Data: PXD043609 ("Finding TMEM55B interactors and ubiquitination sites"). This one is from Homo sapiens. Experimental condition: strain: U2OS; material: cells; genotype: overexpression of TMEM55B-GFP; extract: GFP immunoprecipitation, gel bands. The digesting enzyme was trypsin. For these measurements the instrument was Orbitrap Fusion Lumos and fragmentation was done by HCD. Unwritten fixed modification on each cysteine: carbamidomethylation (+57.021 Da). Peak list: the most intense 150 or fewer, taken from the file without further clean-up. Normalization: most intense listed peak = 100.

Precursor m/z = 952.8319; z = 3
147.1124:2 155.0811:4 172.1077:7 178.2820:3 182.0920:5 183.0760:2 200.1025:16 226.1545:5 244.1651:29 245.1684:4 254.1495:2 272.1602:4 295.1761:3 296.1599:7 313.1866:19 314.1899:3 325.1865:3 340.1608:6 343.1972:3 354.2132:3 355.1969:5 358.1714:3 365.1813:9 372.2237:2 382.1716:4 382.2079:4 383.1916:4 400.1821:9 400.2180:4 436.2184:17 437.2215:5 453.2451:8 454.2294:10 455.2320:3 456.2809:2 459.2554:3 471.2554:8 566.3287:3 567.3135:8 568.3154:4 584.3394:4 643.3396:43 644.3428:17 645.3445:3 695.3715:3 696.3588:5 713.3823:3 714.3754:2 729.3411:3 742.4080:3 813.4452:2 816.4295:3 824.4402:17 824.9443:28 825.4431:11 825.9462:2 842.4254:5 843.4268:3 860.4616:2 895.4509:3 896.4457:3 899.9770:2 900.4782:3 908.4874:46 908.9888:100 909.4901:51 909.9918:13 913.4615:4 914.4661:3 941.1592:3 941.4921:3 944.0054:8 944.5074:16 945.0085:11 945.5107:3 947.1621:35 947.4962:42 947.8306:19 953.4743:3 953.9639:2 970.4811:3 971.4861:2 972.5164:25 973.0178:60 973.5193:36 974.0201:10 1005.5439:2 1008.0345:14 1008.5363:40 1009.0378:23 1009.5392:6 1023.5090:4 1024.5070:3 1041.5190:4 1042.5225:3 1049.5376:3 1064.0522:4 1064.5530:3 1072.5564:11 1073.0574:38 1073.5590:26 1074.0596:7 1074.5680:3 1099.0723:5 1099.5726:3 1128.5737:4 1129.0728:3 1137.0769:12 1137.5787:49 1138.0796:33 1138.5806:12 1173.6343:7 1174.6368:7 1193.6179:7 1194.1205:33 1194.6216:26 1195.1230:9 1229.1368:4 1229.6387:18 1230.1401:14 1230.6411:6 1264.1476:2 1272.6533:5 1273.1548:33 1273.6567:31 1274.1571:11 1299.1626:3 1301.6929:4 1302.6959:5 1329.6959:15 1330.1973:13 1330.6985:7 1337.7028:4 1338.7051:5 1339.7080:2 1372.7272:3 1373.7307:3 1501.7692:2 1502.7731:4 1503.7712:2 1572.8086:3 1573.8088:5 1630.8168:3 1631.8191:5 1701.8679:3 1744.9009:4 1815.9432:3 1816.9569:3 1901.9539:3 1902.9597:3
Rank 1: QALSALEEAGAPAPGRPSPATAAVPSSQPK, 99%
Mods: none | Formula: C123H202N36O42 | Calculated monoisotopic mass: 2855.4777 Da | Precursor error: -1.4 ppm | Protein match: MICAL-like protein 2 (MICALL2, Q8IY33) | Residues: 458-487 | Species: Homo sapiens
Peak assignments:
- y1, 147.1124
- int(PG), 155.0811
- a2, 172.1077
- b2-H2O, 182.0920
- b2-NH3, 183.0760
- b2, 200.1025
- y2-H2O, 226.1545
- y2, 244.1651
- y2 M+1, 245.1684
- int(ALS-H2O), 254.1495
- int(ALS), 272.1602
- b3-H2O, 295.1761
- b3-NH3, 296.1599
- b3, 313.1866
- b3 M+1, 314.1899
- int(ALSA), 343.1972
- y3-H2O, 354.2132
- y3-NH3, 355.1969
- y3, 372.2237
- b4-H2O, 382.2079
- b4-NH3, 383.1916
- int(PSSQ), 400.1821
- b4, 400.2180
- b5-H2O, 453.2451
- b5-NH3, 454.2294
- b5-NH3 M+1, 455.2320
- y4, 459.2554
- b5, 471.2554
- b6-H2O, 566.3287
- b6-NH3, 567.3135
- b6-NH3 M+1, 568.3154
- b6, 584.3394
- y6, 643.3396
- y6 M+1, 644.3428
- y6 M+2, 645.3445
- b7-H2O, 695.3715
- b7-NH3, 696.3588
- b7, 713.3823
- y7, 742.4080
- y8, 813.4452
- y17 2+, 824.4402
- y17 2+ M+1, 824.9443
- y17 2+ M+2, 825.4431
- y17 2+ M+3, 825.9462
- b8, 842.4254
- b8 M+1, 843.4268
- b9-H2O, 895.4509
- y19-NH3 2+, 899.9770
- y19-NH3 2+ M+1, 900.4782
- y19 2+, 908.4874
- b9, 913.4615
- b9 M+1, 914.4661
- y20 2+, 944.0054
- y20 2+ M+1, 944.5074
- y20 2+ M+2, 945.0085
- y20 2+ M+3, 945.5107
- prec-NH3 3+, 947.1621
- prec-NH3 3+ M+1, 947.4962
- prec-NH3 3+ M+2, 947.8306
- b10, 970.4811
- b10 M+1, 971.4861
- y21 2+, 972.5164
- y22 2+, 1008.0345
- b11-H2O, 1023.5090
- b11-H2O M+1, 1024.5070
- b11, 1041.5190
- b11 M+1, 1042.5225
- b23-NH3 2+, 1049.5376
- y23-NH3 2+, 1064.0522
- y23-NH3 2+ M+1, 1064.5530
- y23 2+, 1072.5564
- b24-NH3 2+, 1099.0723
- b24-NH3 2+ M+1, 1099.5726
- y24-NH3 2+, 1128.5737
- y24-NH3 2+ M+1, 1129.0728
- y24 2+, 1137.0769
- y25 2+, 1193.6179
- y26 2+, 1229.1368
- y27-NH3 2+, 1264.1476
- y27 2+, 1272.6533
- y14, 1337.7028
- y14 M+1, 1338.7051
- y14 M+2, 1339.7080
- b16-H2O, 1501.7692
- b16-H2O M+1, 1502.7731
- b16-H2O M+2, 1503.7712